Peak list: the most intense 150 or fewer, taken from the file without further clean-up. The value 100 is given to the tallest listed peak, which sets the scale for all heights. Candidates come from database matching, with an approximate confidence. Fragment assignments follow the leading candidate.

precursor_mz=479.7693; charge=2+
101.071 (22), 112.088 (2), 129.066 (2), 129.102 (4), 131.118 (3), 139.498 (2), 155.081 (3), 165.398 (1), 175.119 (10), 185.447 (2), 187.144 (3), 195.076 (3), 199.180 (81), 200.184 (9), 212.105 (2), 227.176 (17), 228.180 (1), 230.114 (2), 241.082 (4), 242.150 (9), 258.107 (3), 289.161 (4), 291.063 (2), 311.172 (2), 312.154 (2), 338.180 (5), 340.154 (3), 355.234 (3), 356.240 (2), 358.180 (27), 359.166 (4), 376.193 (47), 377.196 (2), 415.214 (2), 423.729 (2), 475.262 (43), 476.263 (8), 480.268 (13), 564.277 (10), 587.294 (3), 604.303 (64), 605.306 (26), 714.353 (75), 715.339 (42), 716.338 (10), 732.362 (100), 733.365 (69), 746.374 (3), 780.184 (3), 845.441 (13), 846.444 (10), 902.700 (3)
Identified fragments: 175.119 = y1, 289.161 = y2, 376.193 = y3, 475.262 = y4, 604.303 = y5, 732.362 = y6, 845.441 = y7, 227.176 = b2, 355.234 = b3, 358.180 = y3-H2O, 359.166 = y3-NH3, 714.353 = y6-H2O, 715.339 = y6-NH3, 199.180 = a2, 230.114 = internal QE-CO, 242.150 = internal LQ, 258.107 = internal QE, 101.071 = immonium Q, 112.088 = immonium R-NH3, 200.184 = a2 M+1, 228.180 = b2 M+1, 377.196 = y3 M+1, 476.263 = y4 M+1, 605.306 = y5 M+1, 716.338 = y6-NH3 M+1, 733.365 = y6 M+1, 846.444 = y7 M+1
Proposed peptide: LLQEVSNR 99%
Formula: C40H71N13O14
Calculated mass: 957.5243 Da
Precursor mass error: -0.3 ppm
Intensity explained: 90%
Cleavages seen: 7 of 7
Neutral mass: 957.524 Da
Order taken from the database: none

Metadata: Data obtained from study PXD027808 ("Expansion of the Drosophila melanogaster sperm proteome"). Sample source (organism): Drosophila melanogaster. Experimental condition: strain: w1118; material: sperm from seminal vesicles; time: 7 days old; medium: cornmeal medium. Proteins were proteolysed with trypsin. Tandem mass spectra were obtained on Q Exactive.